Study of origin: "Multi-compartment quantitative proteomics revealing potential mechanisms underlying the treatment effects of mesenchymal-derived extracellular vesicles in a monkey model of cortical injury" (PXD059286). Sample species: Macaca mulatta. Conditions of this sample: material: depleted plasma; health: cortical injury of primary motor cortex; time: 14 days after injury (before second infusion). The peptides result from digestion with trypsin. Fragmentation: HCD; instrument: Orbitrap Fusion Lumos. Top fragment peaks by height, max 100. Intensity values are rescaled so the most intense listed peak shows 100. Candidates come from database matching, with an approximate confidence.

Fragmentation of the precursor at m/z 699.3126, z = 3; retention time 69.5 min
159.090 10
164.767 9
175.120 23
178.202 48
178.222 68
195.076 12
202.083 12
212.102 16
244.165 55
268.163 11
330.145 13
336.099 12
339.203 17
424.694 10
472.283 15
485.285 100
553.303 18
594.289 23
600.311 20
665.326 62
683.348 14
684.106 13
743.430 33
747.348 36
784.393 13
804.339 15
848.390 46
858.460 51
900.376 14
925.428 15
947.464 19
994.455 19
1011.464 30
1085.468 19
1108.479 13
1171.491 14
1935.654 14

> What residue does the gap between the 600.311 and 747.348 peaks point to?
Between the peaks lies a gap of 147.037, matching methionine (M) with oxidation, for which the residue mass is 147.035.

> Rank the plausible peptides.
* NPDPVAAPYC(+57.02)YTM(+15.99)DPNVR: secure, 99%

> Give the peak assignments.
mz,ion
175.120,y1
195.076,b2-NH3
212.102,b2
339.203,PVAA internal
424.694,y7 2+
485.285,y4
594.289,b6
600.311,y5
665.326,b7
683.348,y6-CH4SO
747.348,y6
784.393,y7-CH4SO
848.390,y7
925.428,b9
947.464,y8-CH4SO
1011.464,y8
1085.468,b10
1171.491,y9

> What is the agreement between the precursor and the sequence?
Calculated m/z: 699.3119; error: +1.0 ppm.